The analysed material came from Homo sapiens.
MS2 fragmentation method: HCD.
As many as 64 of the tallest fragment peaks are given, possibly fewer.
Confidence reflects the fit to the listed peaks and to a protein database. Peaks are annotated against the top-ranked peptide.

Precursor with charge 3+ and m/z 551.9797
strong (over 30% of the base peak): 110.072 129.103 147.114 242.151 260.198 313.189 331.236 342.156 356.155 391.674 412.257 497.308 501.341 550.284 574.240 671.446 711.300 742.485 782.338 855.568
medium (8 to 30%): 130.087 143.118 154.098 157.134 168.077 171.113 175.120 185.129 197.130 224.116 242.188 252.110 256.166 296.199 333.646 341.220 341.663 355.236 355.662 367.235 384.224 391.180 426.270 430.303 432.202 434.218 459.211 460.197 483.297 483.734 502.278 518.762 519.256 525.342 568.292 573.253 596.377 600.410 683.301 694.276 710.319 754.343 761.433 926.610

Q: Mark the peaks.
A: 110.072 imm. H | 129.103 y1-H2O+ | 130.087 y1-NH3+ | 143.118 AV-CO internal | 147.114 y1+ | 157.134 AI-CO internal | 168.077 b2-H2O+ | 171.113 AV internal | 185.129 AI internal | 224.116 HN-CO internal | 242.151 AAV internal | 242.188 y2-H2O+ | 252.110 HN internal | 256.166 AIA internal | 260.198 y2+ | 313.189 AAVA internal | 331.236 y3+ | 341.220 AVAV internal | 355.236 IAAV internal | 355.662 b7-H2O++ | 356.155 b7-NH3++ | 391.180 b8-H2O++ | 391.674 b8-NH3++ | 430.303 y4+ | 459.211 b5-H2O+ | 460.197 b5-NH3+ | 483.734 b10-NH3++ | 501.341 y5+ | 518.762 b11-H2O++ | 519.256 b11-NH3++ | 568.292 b12-H2O++ | 573.253 b6-H2O+ | 574.240 b6-NH3+ | 600.410 y6+ | 671.446 y7+ | 710.319 b7-H2O+ | 711.300 b7-NH3+ | 742.485 y8+ | 782.338 b8-NH3+ | 855.568 y9+ | 926.610 y10+

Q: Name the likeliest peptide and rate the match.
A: QGGPHNHAIAAVAVALK (99%)

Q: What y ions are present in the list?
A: y1, y2, y3, y4, y5, y6, y7, y8, y9 and y10.